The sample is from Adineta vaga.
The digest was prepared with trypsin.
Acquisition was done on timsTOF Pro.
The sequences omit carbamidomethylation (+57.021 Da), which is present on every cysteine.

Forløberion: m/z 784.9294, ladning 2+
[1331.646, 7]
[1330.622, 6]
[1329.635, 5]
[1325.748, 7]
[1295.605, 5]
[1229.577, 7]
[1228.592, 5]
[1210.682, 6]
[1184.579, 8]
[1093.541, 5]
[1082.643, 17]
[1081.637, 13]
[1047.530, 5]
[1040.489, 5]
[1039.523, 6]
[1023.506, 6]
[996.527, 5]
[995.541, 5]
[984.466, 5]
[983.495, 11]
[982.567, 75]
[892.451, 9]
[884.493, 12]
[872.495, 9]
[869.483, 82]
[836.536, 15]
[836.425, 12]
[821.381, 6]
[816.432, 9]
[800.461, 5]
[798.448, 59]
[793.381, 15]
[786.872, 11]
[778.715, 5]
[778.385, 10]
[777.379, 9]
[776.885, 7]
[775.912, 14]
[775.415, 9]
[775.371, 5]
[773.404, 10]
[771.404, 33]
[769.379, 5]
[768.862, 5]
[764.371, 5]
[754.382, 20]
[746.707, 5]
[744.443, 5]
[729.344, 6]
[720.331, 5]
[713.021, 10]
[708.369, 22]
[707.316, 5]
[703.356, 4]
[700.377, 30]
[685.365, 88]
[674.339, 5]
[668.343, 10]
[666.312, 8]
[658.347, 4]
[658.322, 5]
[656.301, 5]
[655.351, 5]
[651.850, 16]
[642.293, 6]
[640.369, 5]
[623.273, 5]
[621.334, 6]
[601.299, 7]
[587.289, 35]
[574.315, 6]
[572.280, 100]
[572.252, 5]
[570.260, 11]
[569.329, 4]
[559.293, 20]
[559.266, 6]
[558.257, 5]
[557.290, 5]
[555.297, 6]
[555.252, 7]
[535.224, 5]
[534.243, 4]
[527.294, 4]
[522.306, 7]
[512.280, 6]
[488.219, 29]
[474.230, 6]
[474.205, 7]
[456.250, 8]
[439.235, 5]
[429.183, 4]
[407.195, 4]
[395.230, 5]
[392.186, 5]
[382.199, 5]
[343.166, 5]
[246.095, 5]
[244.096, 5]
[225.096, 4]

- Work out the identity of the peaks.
  572.28 y5; 685.37 y6 +L; 798.45 y7 +I; 869.48 y8 +A; 982.57 y9 +I; 1081.64 y10 +V; 1210.68 y11 +E; 488.22 b4; 587.29 b5 +V; 700.38 b6 +I; 771.40 b7 +A; 884.49 b8 +I; 555.25 y5-NH3; 668.34 y6-NH3; 570.26 b5-NH3; 754.38 b7-NH3; 559.29 a5; 474.21 int. MNEV; 1082.64 y10 isotope

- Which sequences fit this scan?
  LMNEVIAILPENGR (firm)

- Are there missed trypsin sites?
  Zero.

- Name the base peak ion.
  What appears at m/z 572.280 is y5, namely the last 5 residues (PENGR), charge 1+.

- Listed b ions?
  b4, b5, b6, b7 and b8.

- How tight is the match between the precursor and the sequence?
  Against the calculated m/z of 784.9269, the error is +3.2 ppm.